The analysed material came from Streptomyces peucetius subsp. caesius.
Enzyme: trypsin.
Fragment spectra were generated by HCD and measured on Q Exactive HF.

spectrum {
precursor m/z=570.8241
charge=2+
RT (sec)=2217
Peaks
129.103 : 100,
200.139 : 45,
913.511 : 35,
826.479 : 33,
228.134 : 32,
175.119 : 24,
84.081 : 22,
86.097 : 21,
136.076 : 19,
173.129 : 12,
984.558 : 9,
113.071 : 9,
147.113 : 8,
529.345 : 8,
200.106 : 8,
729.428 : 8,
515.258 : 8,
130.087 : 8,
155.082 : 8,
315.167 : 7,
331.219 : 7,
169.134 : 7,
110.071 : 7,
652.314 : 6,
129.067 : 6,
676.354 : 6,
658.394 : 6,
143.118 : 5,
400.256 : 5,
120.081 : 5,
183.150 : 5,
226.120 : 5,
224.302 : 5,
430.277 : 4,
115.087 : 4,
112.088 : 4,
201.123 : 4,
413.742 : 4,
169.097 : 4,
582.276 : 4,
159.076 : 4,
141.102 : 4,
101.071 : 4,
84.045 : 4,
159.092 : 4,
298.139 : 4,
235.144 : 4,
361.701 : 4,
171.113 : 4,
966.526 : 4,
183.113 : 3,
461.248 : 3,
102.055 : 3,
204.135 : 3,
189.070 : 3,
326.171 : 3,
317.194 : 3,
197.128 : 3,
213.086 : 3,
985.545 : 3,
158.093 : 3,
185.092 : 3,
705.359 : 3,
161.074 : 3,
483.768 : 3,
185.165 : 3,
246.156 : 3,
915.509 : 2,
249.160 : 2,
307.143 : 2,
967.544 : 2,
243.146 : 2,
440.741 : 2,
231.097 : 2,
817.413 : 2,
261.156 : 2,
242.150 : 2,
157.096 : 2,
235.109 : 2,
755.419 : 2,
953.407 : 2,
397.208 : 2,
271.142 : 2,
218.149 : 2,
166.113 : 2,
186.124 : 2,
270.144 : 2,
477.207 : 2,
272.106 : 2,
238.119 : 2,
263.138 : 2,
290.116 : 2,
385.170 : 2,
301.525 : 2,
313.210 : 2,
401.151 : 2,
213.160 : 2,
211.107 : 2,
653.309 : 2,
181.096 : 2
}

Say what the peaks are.
175.12  y1 +R
246.16  y2 +A
317.19  y3 +A
430.28  y4 +I
529.35  y5 +V
658.39  y6 +E
729.43  y7 +A
826.48  y8 +P
413.74  y8(2+)
913.51  y9 +S
157.10  b1 +[+57.0215]-V
228.13  b2 +A
315.17  b3 +S
966.53  b10
158.09  y1-17
483.77  y10-18(2+)
129.10  a1
200.14  a2
141.10  internal-PA-28
159.08  internal-AS
169.10  internal-PA
185.09  internal-SP
185.17  internal-VI-28
213.16  internal-VI
298.14  internal-PAE
385.17  internal-SPAE
397.21  internal-PAEV
84.05  imm(E-18)
86.10  imm(L/I)
102.06  imm(E)
112.09  imm(R-17)

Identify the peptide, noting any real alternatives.
[+57.0215]-VASPAEVIAAR
Estimated probability: 85%